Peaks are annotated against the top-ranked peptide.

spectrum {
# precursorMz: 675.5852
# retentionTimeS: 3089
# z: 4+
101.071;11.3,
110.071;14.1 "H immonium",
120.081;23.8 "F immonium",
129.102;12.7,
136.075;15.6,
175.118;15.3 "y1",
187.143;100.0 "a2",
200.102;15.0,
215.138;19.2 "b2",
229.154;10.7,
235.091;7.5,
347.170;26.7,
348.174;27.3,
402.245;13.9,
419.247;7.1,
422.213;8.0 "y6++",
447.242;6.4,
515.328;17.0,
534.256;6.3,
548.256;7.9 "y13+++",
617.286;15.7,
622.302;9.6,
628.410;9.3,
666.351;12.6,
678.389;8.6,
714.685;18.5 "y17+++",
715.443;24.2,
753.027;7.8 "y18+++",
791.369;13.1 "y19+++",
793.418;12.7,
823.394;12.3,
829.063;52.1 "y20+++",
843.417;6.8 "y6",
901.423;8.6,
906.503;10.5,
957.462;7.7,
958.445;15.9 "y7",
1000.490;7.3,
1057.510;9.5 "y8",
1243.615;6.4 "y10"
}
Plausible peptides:
* TILDDLRTEDHFSVVDFNH[+57.0215]NVR: 0.40
Observed mass: 2698.312 Da

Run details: Digestion protease: trypsin. Which instrument? Q Exactive HF-X.